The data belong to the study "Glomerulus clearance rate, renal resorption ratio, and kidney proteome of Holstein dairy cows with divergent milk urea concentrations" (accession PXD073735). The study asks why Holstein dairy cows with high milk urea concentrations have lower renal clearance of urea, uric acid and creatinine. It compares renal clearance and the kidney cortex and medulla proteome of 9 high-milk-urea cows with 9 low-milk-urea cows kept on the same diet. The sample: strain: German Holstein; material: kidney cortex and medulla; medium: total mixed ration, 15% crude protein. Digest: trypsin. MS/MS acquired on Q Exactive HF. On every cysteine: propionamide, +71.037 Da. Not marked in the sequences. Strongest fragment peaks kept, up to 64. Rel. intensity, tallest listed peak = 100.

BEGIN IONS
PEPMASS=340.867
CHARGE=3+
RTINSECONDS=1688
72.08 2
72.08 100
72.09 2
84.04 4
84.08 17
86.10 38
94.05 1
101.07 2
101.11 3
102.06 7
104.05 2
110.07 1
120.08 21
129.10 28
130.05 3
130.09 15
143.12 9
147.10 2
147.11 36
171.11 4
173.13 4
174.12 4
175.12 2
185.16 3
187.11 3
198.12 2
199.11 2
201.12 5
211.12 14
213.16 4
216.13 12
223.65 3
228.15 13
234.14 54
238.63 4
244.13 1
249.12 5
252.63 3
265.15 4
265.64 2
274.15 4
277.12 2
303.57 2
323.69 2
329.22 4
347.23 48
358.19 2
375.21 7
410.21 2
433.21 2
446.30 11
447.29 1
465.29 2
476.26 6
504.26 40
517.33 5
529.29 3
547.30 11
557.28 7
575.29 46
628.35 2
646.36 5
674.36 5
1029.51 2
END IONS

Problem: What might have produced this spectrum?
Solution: ARFEAVLSK
Confidence: 99%

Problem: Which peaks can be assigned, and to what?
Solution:
* 147.11 = y1
* 234.14 = y2
* 347.23 = y3
* 174.12 = y3^2
* 446.30 = y4
* 223.65 = y4^2
* 517.33 = y5
* 323.69 = y6^2
* 228.15 = b2
* 375.21 = b3
* 504.26 = b4
* 252.63 = b4^2
* 575.29 = b5
* 674.36 = b6
* 129.10 = y1-H2O
* 130.09 = y1-NH3
* 216.13 = y2-H2O
* 329.22 = y3-H2O
* 211.12 = b2-NH3
* 358.19 = b3-NH3
* 557.28 = b5-H2O
* 476.26 = a4
* 547.30 = a5
* 646.36 = a6
* 143.12 = int. AV-CO
* 171.11 = int. AV
* 173.13 = int. LS-CO
* 185.16 = int. VL-CO
* 201.12 = int. LS
* 213.16 = int. VL
* 249.12 = int. FE-CO
* 277.12 = int. FE
* 72.08 = V immonium
* 84.04 = E-H2O immonium
* 84.08 = K-NH3 immonium
* 86.10 = L/I immonium
* 101.11 = K immonium
* 102.06 = E immonium
* 120.08 = F immonium

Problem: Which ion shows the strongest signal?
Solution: m/z 72.08 corresponds to V immonium, i.e. the immonium ion of valine.